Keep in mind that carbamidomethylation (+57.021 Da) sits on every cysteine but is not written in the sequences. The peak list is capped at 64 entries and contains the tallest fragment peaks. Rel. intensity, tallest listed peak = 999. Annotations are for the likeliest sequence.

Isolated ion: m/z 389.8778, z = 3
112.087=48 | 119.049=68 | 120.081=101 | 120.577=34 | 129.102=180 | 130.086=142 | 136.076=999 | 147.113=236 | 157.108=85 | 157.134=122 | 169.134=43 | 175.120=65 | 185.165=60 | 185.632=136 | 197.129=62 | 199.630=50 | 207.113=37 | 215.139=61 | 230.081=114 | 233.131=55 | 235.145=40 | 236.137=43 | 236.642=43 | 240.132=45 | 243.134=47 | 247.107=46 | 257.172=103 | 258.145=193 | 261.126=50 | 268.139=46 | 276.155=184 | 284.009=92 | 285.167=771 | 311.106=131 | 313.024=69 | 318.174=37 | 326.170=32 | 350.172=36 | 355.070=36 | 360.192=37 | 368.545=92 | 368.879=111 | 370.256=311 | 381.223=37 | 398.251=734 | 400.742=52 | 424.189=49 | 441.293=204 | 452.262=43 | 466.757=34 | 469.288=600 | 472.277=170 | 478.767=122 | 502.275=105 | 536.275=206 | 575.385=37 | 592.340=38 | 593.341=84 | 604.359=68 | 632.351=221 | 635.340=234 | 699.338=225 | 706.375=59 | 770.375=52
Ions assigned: R-NH3 immonium = 112.087 | y1-H2O = 129.102 | y1-NH3 = 130.086 | Y immonium = 136.076 | y1 = 147.113 | b3²⁺ = 199.630 | internal IE-CO = 215.139 | internal M[Oxidation]I-CO = 233.131 | b4²⁺ = 235.145 | internal IE = 243.134 | a2 = 257.172 | y2-H2O = 258.145 | internal M[Oxidation]I = 261.126 | b2-NH3 = 268.139 | y2 = 276.155 | b2 = 285.167 | internal YM[Oxidation] = 311.106 | y5-CH4SO²⁺ = 318.174 | y5²⁺ = 350.172 | parent-CH4SO³⁺ = 368.545 | parent-CH4SO³⁺ 13C = 368.879 | a3 = 370.256 | b3-NH3 = 381.223 | b3 = 398.251 | internal YM[Oxidation]I = 424.189 | a4 = 441.293 | b4-NH3 = 452.262 | b4 = 469.288 | y4-CH4SO = 472.277 | y4 = 536.275 | a5 = 604.359 | b5 = 632.351 | y5-CH4SO = 635.340 | y5 = 699.338 | y6-CH4SO = 706.375 | y6 = 770.375
Possible sequences:
- RQLAYM[Oxidation]IEK [0.99]
Modified residues: oxidation on M6
Chemical formula: C51H86N14O15S
Calculated monoisotopic mass: 1166.6118 Da
Share of listed intensity explained: 79%
Bond coverage: 6 of 8
Residues whose order the peaks leave open: R1-Q2, M6-I7

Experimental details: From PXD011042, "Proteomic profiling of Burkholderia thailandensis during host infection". Species listed for the study: Homo sapiens and Burkholderia thailandensis. Experimental condition: extract: total lysate (input); fraction: gel band 10. Enzyme used for proteolysis: trypsin. Source instrument: Q Exactive.